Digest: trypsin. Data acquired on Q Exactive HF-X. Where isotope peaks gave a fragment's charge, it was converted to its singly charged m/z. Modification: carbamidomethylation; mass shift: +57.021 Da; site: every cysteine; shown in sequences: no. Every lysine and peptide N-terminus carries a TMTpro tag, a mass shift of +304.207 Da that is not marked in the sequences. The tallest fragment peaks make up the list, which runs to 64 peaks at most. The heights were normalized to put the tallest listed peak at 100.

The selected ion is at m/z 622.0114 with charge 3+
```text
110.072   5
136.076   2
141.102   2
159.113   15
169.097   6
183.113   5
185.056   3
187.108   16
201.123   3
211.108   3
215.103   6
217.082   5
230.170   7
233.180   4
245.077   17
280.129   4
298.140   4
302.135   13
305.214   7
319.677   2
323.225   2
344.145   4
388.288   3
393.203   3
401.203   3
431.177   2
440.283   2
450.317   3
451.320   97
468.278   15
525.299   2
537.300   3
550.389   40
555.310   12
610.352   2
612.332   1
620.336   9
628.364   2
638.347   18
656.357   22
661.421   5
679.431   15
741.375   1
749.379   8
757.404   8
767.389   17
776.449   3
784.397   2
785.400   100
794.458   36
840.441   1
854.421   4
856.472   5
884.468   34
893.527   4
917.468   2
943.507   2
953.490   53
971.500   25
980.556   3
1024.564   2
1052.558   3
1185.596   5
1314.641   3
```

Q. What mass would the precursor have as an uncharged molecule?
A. With 1.00728 as the proton mass, (m/z − 1.00728) × 3 = 1863.012 Da.

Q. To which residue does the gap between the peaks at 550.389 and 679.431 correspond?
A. The spacing of 129.042 matches glutamate (E), whose residue mass is 129.043.

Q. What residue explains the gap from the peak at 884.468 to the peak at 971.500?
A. Gap: 87.032 | Match: serine (S) | Residue mass: 87.032

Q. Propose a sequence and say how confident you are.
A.
1) YSTEVSVDEVK (0.99)

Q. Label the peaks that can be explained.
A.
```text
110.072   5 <unknown>
136.076   2 <imm(Y)>
141.102   2 <unknown>
159.113   15 <internal-VS-CO>
169.097   6 <internal-VS-H2O>
183.113   5 <unknown>
185.056   3 <unknown>
187.108   16 <internal-VS>
201.123   3 <unknown>
211.108   3 <unknown>
215.103   6 <internal-VD>
217.082   5 <internal-DE-CO>
230.170   7 <unknown>
233.180   4 <unknown>
245.077   17 <internal-DE>
280.129   4 <unknown>
298.140   4 <unknown>
302.135   13 <internal-SVD>
305.214   7 <tag ion>
319.677   2 <unknown>
323.225   2 <unknown>
344.145   4 <internal-VDE>
388.288   3 <unknown>
393.203   3 <unknown>
401.203   3 <internal-VSVD>
431.177   2 <internal-SVDE>
440.283   2 <a1>
450.317   3 <unknown>
451.320   97 <y1>
468.278   15 <b1>
525.299   2 <unknown>
537.300   3 <b2-H2O>
550.389   40 <y2>
555.310   12 <b2>
610.352   2 <unknown>
612.332   1 <unknown>
620.336   9 <unknown>
628.364   2 <a3>
638.347   18 <b3-H2O>
656.357   22 <b3>
661.421   5 <y3-H2O>
679.431   15 <y3>
741.375   1 <unknown>
749.379   8 <unknown>
757.404   8 <a4>
767.389   17 <b4-H2O>
776.449   3 <y4-H2O>
784.397   2 <unknown>
785.400   100 <b4>
794.458   36 <y4>
840.441   1 <unknown>
854.421   4 <unknown>
856.472   5 <a5>
884.468   34 <b5>
893.527   4 <y5>
917.468   2 <unknown>
943.507   2 <a6>
953.490   53 <b6-H2O>
971.500   25 <b6>
980.556   3 <y6>
1024.564   2 <unknown>
1052.558   3 <b7-H2O>
1185.596   5 <b8>
1314.641   3 <b9>
```